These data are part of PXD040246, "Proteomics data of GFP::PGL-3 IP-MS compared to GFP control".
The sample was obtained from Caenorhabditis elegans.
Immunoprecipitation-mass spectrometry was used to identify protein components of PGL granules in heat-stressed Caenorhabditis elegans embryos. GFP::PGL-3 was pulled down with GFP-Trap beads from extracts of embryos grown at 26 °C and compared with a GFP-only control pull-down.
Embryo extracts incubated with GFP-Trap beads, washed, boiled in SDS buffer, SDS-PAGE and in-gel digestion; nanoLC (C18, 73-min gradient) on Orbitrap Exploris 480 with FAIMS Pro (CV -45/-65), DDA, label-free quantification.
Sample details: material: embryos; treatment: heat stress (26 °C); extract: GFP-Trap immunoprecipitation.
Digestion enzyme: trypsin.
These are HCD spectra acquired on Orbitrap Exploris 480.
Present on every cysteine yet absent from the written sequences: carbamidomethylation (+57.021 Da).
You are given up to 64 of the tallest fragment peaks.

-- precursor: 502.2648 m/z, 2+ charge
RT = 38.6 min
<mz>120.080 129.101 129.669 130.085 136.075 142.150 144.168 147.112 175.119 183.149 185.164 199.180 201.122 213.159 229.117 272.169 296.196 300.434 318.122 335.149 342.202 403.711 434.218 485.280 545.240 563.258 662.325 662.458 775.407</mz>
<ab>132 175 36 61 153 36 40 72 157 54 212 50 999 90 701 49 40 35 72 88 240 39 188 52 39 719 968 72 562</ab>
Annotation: 175.119 = y(1) +R, 335.149 = y(2) +C, 434.218 = y(3) +V, 563.258 = y(4) +E, 662.325 = y(5) +V, 775.407 = y(6) +L, 229.117 = b(2) +DL, 342.202 = b(3) +L, 318.122 = y(2)-NH3, 545.240 = y(4)-H2O, 201.122 = a(2), 185.164 = int. LV-CO, 213.159 = int. LV
Best match: DLLVEVCR
Probability: 0.99
Chemical formula: C42H74N12O14S
Mass error: -1.8 ppm
Backbone bonds with an ion: 6 of 7
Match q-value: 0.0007